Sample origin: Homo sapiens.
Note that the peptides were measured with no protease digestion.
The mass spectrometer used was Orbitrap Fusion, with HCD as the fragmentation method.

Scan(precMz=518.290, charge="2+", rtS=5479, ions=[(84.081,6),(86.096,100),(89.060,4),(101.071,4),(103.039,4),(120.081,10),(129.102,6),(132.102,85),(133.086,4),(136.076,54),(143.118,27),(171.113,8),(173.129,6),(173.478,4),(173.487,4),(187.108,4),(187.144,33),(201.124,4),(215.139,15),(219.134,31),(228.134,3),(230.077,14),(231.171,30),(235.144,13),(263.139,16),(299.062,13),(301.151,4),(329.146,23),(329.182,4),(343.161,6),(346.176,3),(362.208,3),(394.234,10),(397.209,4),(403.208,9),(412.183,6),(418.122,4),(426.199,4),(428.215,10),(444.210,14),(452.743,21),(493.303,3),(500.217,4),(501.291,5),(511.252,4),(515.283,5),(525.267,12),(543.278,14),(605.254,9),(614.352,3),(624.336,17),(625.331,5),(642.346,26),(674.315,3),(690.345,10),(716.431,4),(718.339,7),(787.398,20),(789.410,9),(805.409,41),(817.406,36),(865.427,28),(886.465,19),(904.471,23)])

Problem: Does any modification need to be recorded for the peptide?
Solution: No, none to report.

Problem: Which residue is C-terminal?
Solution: L/I, that is, leucine or isoleucine.

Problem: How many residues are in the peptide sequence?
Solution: Length: 9 residues.

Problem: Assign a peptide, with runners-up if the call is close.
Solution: TINDVVYVI
Reliability: near certain

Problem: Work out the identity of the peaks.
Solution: y1 at 132.102, y2 at 231.171, y3 at 394.234, y4 at 493.303, b2 at 215.139, b3 at 329.182, b4 at 444.210, b5 at 543.278, b6 at 642.346, b7 at 805.409, b8 at 904.471, b4-H2O at 426.199, b5-H2O at 525.267, b6-H2O at 624.336, b7-H2O at 787.398, b8-H2O at 886.465, a2 at 187.144, a5 at 515.283, a6 at 614.352, internal IN at 228.134, internal ND at 230.077, internal VY-CO at 235.144, internal VY at 263.139, internal NDV at 329.146, internal IND at 343.161, internal VVY at 362.208, internal NDVV at 428.215, immonium L/I at 86.096, immonium Y at 136.076

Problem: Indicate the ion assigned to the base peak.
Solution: m/z 86.096, ion immonium L/I, the immonium ion of leucine or isoleucine.

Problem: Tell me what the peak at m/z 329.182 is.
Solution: You are looking at b3 at m/z 329.182, which corresponds to the first 3 residues (TIN), charge 1+.

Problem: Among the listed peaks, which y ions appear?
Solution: y1, y2, y3 and y4.